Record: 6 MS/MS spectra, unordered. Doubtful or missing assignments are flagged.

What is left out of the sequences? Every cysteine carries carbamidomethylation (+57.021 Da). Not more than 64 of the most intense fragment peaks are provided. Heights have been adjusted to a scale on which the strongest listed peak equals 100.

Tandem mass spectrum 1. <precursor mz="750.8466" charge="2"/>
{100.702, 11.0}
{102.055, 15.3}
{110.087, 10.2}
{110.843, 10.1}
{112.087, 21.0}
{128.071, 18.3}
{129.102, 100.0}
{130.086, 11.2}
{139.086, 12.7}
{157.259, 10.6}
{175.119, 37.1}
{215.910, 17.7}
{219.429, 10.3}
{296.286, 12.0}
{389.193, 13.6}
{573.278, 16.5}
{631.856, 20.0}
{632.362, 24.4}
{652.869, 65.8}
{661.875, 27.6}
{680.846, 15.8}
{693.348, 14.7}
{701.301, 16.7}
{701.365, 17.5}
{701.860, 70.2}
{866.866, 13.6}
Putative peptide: no peptide assigned

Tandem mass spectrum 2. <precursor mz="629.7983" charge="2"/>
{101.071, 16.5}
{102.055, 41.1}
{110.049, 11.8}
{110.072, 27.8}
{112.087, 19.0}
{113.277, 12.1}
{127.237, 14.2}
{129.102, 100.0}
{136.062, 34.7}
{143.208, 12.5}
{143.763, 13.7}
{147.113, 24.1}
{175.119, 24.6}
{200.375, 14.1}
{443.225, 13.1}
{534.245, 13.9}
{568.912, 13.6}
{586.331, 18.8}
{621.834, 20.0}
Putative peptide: not identified

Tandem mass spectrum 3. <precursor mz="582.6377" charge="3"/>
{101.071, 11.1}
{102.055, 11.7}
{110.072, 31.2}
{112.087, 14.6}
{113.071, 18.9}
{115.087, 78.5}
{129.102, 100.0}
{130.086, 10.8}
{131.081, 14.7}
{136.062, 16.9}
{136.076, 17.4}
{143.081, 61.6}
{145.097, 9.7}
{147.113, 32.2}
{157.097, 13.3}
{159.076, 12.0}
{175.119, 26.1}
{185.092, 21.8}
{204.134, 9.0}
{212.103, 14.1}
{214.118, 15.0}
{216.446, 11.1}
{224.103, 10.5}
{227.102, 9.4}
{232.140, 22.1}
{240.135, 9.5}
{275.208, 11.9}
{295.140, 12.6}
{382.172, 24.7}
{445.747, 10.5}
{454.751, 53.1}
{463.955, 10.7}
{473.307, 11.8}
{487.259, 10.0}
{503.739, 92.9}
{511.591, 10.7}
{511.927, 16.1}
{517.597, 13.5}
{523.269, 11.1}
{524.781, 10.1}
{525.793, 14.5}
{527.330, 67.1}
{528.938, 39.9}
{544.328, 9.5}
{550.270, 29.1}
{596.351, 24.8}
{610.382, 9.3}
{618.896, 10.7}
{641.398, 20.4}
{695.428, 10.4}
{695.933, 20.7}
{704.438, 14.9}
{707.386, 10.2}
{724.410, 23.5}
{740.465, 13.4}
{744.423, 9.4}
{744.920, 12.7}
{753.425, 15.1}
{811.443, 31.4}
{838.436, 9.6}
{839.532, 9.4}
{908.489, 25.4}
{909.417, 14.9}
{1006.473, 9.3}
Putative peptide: AAATS(+79.97)AKKVVVS(+79.97)PTKK
Certainty: 0.55
Competing matches: AAAT(+79.97)SAKKVVVS(+79.97)PTKK, probability 0.45
The site of the modification is ambiguous.
What each peak is, assuming the first: y1+ at 147.113, y2+ at 275.208, y4+ at 473.307, y7+ at 838.436, b2+ at 143.081, b3+ at 214.118, y1-H2O+ at 129.102, y1-NH3+ at 130.086, y6-H3PO4+ at 641.398, y7-H3PO4+ at 740.465, y8-H3PO4+ at 839.532, y14-H3PO4++ at 753.425, a2+ at 115.087

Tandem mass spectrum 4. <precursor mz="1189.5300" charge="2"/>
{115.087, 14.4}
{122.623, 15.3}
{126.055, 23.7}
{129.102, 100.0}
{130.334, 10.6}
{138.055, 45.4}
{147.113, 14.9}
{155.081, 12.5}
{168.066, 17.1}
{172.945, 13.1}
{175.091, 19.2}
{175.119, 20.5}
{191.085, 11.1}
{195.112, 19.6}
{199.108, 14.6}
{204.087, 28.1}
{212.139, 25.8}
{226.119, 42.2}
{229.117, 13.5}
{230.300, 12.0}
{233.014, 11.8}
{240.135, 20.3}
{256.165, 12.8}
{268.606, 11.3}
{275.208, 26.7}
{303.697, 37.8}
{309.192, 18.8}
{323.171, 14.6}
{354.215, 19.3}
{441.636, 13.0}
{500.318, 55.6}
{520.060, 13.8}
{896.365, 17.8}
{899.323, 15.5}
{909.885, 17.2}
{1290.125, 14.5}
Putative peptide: unassigned

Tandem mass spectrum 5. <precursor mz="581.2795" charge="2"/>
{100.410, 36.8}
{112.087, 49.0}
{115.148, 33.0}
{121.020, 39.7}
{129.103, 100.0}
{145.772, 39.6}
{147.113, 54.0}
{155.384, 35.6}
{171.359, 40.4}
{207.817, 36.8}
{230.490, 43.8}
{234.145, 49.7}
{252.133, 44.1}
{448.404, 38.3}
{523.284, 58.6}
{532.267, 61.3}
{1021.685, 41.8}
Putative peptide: no peptide assigned

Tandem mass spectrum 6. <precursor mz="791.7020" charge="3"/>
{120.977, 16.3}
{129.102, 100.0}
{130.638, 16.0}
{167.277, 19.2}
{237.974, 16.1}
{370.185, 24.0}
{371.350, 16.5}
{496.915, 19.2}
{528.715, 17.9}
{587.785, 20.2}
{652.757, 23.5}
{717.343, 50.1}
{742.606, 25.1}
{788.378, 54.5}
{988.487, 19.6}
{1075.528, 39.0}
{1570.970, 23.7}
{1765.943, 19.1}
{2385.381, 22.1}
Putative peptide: no reliable match

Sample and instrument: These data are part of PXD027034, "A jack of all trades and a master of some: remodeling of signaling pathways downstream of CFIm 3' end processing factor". Sample organism: Homo sapiens. Recorded on Q Exactive HF.